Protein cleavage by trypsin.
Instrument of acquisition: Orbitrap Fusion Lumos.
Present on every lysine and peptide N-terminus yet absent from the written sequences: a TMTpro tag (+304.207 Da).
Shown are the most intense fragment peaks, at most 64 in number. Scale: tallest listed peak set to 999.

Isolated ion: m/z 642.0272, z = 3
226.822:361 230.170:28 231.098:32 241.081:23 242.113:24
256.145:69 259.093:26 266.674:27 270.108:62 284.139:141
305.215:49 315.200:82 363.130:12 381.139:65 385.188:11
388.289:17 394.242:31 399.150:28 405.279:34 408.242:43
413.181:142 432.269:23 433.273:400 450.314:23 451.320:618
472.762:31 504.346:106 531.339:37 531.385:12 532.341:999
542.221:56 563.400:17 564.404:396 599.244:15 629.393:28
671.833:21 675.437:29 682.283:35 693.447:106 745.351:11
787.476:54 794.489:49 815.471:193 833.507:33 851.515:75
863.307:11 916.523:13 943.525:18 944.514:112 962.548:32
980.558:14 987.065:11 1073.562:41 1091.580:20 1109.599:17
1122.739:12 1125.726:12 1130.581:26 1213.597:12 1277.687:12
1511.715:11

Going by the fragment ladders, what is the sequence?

Given a precursor m/z of 642.0272 and a charge of 3+, the neutral mass equals 1923.060 Da.

The y ions, taken from the C-terminus, build up from water plus a proton (19.018):
y1 451.320: +432.302 = K(+304.21)
y2 564.404: +113.084 = L/I
y3 693.447: +129.043 = E
y4 794.489: +101.042 = T
y5 851.515: +57.026 = G
y6 980.558: +129.043 = E
y7 1109.599: +129.041 = E
Gap between the last y ion and the whole peptide (MH+): 814.47 = a gap, not read here

b series, read from the N-terminus, starting from a proton (1.007):
b1 433.273: +432.266 = Q with the terminal +304.21
b2 532.341: +99.068 = V
b3 629.393: +97.052 = P
b4 815.471: +186.078 = W
b5 944.514: +129.043 = E
b6 1073.562: +129.048 = E
b7 1130.581: +57.019 = G

The matched sequence, QVPWEEGTEIK, has a theoretical mass of 1923.060 Da. The mass differences alone cannot distinguish L from I.

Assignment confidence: near certain, 99%
Fragment matches:
int. TE: 231.098
int. EE-H2O: 241.081
int. PW-CO: 256.145
int. EE: 259.093
int. PW: 284.139
whole tag: 305.215
a1: 405.279
int. PWE: 413.181
b1: 433.273
y1: 451.320
a2: 504.346
b2: 532.341
int. PWEE: 542.221
y2: 564.404
int. PWEEG: 599.244
b3: 629.393
y3-H2O: 675.437
y3: 693.447
a4: 787.476
y4: 794.489
b4: 815.471
y5-H2O: 833.507
y5: 851.515
a5: 916.523
b5: 944.514
y6-H2O: 962.548
y6: 980.558
b6: 1073.562
y7-H2O: 1091.580
y7: 1109.599
b7: 1130.581